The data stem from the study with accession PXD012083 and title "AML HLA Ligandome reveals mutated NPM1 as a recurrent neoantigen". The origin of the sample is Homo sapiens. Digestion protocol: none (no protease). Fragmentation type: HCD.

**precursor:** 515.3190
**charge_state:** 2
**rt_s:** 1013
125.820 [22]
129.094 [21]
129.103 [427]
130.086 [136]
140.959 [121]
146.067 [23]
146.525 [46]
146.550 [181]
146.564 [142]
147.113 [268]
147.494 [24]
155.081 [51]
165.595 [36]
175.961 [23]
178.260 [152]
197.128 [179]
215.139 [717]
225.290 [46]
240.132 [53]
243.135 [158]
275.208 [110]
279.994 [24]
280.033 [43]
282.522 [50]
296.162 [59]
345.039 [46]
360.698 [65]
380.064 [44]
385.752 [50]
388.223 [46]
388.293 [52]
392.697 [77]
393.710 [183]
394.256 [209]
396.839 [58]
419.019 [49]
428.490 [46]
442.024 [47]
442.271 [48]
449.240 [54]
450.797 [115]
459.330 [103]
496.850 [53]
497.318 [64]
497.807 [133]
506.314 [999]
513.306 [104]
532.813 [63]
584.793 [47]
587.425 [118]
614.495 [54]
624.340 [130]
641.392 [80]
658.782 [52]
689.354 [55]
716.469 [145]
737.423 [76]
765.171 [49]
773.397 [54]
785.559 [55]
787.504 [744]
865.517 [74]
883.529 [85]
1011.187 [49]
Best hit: EIAEKALKK (very high)
Mods: none; Elemental formula: C46H84N12O14; Calculated monoisotopic mass: 1028.6230 Da; Backbone bonds with an ion: 8 of 8; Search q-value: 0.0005; Measured neutral mass: 1028.623 Da; Order taken from the database: none
Annotated peaks:
| m/z | ion |
|---|---|
| 147.113 | y1 |
| 275.208 | y2 |
| 388.293 | y3 |
| 459.330 | y4 |
| 587.425 | y5 |
| 716.469 | y6 |
| 787.504 | y7 |
| 394.256 | y7²⁺ |
| 450.797 | y8²⁺ |
| 243.135 | b2 |
| 883.529 | b8 |
| 442.271 | b8²⁺ |
| 129.103 | y1-H2O |
| 130.086 | y1-NH3 |
| 296.162 | b3-H2O |
| 624.340 | b6-H2O |
| 737.423 | b7-H2O |
| 865.517 | b8-H2O |
| 215.139 | a2 |
| 506.314 | parent-H2O²⁺ |